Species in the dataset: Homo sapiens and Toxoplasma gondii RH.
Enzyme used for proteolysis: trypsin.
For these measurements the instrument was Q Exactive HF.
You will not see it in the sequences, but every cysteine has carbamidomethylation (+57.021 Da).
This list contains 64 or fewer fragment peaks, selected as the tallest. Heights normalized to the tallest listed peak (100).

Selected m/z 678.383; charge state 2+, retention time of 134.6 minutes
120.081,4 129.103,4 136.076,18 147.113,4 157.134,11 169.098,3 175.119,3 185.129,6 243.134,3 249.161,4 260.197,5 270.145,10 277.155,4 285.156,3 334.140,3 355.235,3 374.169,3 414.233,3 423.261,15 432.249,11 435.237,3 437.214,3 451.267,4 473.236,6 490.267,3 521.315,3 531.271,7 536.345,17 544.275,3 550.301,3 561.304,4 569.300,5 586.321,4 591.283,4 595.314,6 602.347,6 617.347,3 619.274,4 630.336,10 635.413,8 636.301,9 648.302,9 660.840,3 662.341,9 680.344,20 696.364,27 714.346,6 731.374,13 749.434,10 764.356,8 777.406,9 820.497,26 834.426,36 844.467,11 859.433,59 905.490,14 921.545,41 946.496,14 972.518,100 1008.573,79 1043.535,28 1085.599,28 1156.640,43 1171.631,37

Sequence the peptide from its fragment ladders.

The precursor m/z of 678.383 at charge 2+ translates to a neutral mass of 1354.751 Da.

y-ion ladder, read starting at the C-terminus, from H2O plus a proton (19.018):
y1 147.113: +128.095 = K
y2 260.197: +113.084 = L/I
y3 423.261: +163.064 = Y
y4 536.345: +113.084 = L/I
y5 635.413: +99.068 = V
y7 820.497: +185.084 = a gap that fits A + N, or G + Q (order open)
y8 921.545: +101.048 = T
y9 1008.573: +87.028 = S
y10 1171.631: +163.058 = Y
Step from the last y ion to MH+: 184.13 = a gap that fits A + L/I (order open)

Putting the steps together: {184.13}YST{185.084}VLYLK. This is not a full sequence. L = Leu or Ile.

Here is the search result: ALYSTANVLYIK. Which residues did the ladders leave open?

- AL: calculated 184.121, observed 184.13
- AN: calculated 185.080, observed 185.084
The whole peptide comes to 1354.750 Da, against 1354.751 measured.

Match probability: 99%
Ion assignments: 129.10 -> y1-18; 136.08 -> immonium Y; 147.11 -> y1; 157.13 -> a2; 185.13 -> b2; 260.20 -> y2; 285.16 -> internal ANV; 374.17 -> internal STAN; 423.26 -> y3; 490.27 -> internal NVLY; 536.35 -> y4; 586.32 -> y10^2; 635.41 -> y5; 820.50 -> y7; 921.55 -> y8; 1008.57 -> y9; 1171.63 -> y10
Likely interfering peptide: TPAILYTYSGLR/2 at m/z 677.87, with 175.12 -> y1; 270.15 -> b3; 696.36 -> y6; 859.43 -> y7; 972.52 -> y8; 1085.60 -> y9; 1156.64 -> y10